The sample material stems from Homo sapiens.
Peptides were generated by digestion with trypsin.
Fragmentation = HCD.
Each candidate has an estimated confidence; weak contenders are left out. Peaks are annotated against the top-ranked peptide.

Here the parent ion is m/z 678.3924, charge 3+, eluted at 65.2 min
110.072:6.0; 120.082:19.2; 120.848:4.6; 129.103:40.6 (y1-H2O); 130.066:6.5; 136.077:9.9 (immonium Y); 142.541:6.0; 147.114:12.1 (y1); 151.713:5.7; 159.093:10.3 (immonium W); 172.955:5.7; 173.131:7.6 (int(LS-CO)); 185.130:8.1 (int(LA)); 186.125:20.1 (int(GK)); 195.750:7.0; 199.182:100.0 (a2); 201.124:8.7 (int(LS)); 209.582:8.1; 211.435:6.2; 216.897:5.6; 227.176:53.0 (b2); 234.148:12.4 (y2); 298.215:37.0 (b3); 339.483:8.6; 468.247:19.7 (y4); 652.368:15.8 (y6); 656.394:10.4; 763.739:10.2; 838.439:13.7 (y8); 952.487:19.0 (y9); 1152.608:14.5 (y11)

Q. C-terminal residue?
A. K (lysine).

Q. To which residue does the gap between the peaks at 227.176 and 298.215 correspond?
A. The gap amounts to 71.039; the matching residue is alanine (A) at residue mass 71.037.

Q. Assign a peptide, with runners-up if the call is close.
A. LLAVGKWLSINGEAIYASK
Confidence: almost certain, 99%

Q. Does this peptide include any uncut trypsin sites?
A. 1, after K6.

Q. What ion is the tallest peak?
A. It is a2 at m/z 199.182: the first 2 residues (LL), charge 1+, minus CO.